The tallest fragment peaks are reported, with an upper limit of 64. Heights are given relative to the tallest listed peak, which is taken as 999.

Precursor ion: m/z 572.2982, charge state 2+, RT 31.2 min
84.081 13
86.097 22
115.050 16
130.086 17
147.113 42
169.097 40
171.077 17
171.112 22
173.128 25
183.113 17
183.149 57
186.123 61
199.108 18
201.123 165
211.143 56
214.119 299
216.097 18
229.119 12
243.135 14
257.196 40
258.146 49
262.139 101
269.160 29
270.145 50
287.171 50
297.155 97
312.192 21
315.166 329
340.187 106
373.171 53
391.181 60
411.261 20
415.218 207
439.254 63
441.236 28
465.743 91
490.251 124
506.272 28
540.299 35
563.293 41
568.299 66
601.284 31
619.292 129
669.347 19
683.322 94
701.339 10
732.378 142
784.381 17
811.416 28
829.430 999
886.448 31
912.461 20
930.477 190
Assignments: {"147.113": "y1", "262.139": "y2", "391.181": "y3", "490.251": "y4", "619.292": "y5", "732.378": "y6", "829.430": "y7", "415.218": "y7++", "930.477": "y8", "465.743": "y8++", "115.050": "b2", "214.119": "b3", "315.166": "b4", "130.086": "y1-NH3", "373.171": "y3-H2O", "601.284": "y5-H2O", "811.416": "y7-H2O", "912.461": "y8-H2O", "506.272": "y9-H2O++", "297.155": "b4-H2O", "186.123": "a3", "287.171": "a4", "563.293": "parent-H2O++", "171.112": "int TP-CO", "173.128": "int VT-CO", "183.113": "int VT-H2O", "183.149": "int PL-CO", "199.108": "int TP", "201.123": "int VT", "211.143": "int PL", "229.119": "int EV", "243.135": "int LE", "258.146": "int GVT", "312.192": "int TPL", "340.187": "int PLE", "411.261": "int VTPL", "439.254": "int PLEV", "441.236": "int TPLE", "568.299": "int PLEVE", "683.322": "int PLEVED", "84.081": "imm(K-NH3)", "86.097": "imm(L/I)"}
What it could be:
1. GGVTPLEVEDK [near certain, 99%]
Modifications: none
Chemical formula: C49H82N12O19
Share of listed intensity explained: 93%
Bonds covered: 9 of 10
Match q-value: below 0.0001
Taxon: Sordaria macrospora
Residues the ladder does not order: none

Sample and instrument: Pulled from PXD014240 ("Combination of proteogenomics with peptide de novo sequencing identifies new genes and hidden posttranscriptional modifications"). Sample source (organism): Sordaria macrospora. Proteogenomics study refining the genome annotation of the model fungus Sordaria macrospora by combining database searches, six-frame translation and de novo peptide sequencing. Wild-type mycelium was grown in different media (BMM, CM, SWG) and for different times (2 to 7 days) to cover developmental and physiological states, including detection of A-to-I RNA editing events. The proteins had been digested by trypsin.